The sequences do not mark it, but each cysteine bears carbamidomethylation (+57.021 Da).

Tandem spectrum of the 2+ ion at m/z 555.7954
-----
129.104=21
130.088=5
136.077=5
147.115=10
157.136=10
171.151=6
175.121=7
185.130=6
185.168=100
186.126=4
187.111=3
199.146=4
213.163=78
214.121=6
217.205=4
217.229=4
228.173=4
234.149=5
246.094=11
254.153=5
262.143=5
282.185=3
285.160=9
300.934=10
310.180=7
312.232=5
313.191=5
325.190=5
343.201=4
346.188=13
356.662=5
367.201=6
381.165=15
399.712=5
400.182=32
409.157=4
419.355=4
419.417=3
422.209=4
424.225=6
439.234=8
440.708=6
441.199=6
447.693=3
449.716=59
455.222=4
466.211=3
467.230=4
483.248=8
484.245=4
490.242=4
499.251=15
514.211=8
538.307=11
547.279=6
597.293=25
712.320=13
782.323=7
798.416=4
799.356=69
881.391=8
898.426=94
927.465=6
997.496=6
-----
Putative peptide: LVVSDNHGNR
How sure: firm
Bond coverage: 8 of 9; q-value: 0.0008; Order taken from the database: G8-N9
Peaks accounted for:
-----
129.104=21 = unknown
130.088=5 = unknown
136.077=5 = unknown
147.115=10 = unknown
157.136=10 = unknown
171.151=6 = VV-CO internal
175.121=7 = y1
185.130=6 = unknown
185.168=100 = a2
186.126=4 = unknown
187.111=3 = VS internal
199.146=4 = VV internal
213.163=78 = b2
214.121=6 = unknown
217.205=4 = unknown
217.229=4 = unknown
228.173=4 = unknown
234.149=5 = unknown
246.094=11 = unknown
254.153=5 = unknown
262.143=5 = unknown
282.185=3 = unknown
285.160=9 = unknown
300.934=10 = unknown
310.180=7 = unknown
312.232=5 = b3
313.191=5 = unknown
325.190=5 = unknown
343.201=4 = unknown
346.188=13 = y3
356.662=5 = y6++
367.201=6 = unknown
381.165=15 = unknown
399.712=5 = unknown
400.182=32 = y7++
409.157=4 = unknown
419.355=4 = unknown
419.417=3 = unknown
422.209=4 = unknown
424.225=6 = unknown
439.234=8 = unknown
440.708=6 = y8-H2O++
441.199=6 = y8-NH3++
447.693=3 = unknown
449.716=59 = y8++
455.222=4 = unknown
466.211=3 = unknown
467.230=4 = unknown
483.248=8 = y4
484.245=4 = unknown
490.242=4 = y9-H2O++
499.251=15 = y9++
514.211=8 = unknown
538.307=11 = unknown
547.279=6 = p-NH3++
597.293=25 = y5
712.320=13 = y6
782.323=7 = y7-NH3
798.416=4 = unknown
799.356=69 = y7
881.391=8 = y8-NH3
898.426=94 = y8
927.465=6 = unknown
997.496=6 = y9
-----

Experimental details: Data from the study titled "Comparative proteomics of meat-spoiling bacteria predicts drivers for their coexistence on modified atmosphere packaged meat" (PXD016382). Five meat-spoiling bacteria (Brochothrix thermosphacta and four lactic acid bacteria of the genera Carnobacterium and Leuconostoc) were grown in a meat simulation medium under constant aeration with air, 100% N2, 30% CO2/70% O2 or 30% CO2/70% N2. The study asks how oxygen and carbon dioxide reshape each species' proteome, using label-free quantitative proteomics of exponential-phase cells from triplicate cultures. Recorded for this sample: material: bacterial cells; medium: meat simulation medium; time: exponential growth phase. Protease for the digest: trypsin. The fragmentation method was HCD, and the measurements were made on Q Exactive HF-X.